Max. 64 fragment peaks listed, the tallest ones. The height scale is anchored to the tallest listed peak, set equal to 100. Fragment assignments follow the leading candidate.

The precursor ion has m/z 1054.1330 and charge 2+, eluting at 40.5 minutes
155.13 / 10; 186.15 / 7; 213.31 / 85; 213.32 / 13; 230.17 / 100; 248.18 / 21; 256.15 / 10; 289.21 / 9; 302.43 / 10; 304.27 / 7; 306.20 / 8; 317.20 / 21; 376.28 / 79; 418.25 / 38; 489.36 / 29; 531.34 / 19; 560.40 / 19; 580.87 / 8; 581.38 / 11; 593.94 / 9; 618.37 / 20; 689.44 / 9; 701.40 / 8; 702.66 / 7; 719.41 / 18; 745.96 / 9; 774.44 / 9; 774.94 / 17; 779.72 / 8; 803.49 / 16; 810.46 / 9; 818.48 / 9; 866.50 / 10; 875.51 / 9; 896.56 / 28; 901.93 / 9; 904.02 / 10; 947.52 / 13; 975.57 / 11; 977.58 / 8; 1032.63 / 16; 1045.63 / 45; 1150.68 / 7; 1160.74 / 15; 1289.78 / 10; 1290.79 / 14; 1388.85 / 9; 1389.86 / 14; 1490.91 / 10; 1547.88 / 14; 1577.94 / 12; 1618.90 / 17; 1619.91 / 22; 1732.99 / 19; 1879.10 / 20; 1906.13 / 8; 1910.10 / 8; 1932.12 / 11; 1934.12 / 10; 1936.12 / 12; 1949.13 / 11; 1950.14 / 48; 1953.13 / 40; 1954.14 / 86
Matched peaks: y1 (376.28), y2 (489.36), y3 (560.40), y4 (689.44), y5 (803.49), y6 (1160.74), y6++ (580.87), y7 (1289.78), y8 (1388.85), b1 (317.20), b2 (418.25), b3 (531.34), b4 (618.37), b5 (719.41), b6 (818.48), b7 (947.52), b10 (1547.88), b10++ (774.44), b11 (1618.90), b12++ (866.50), b5-H2O (701.40), a1 (289.21), precursor-NH3++ (1045.63), intact tag (230.17), y6++ iso1 (581.38), y7 iso1 (1290.79), y8 iso1 (1389.86), b11 iso1 (1619.91)
Assignment: (tmt)-STLSTVEK(tmt)NEAIK(tmt)
Assignment confidence: secure, 99%
Modified residues: a TMT 6/10/11-plex tag on the N-terminus, a TMT 6/10/11-plex tag on K8 and a TMT 6/10/11-plex tag on K13
Elemental formula: C84[13C]12H166N19[15N]3O29
Monoisotopic mass: 2106.2505 Da
Mass error: +0.5 ppm
Neutral mass: 2106.251 Da
Order taken from the database: none

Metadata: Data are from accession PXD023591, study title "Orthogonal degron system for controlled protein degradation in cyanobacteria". Source organism: Synechococcus elongatus PCC 7942 = FACHB-805. Protease for the digest: trypsin.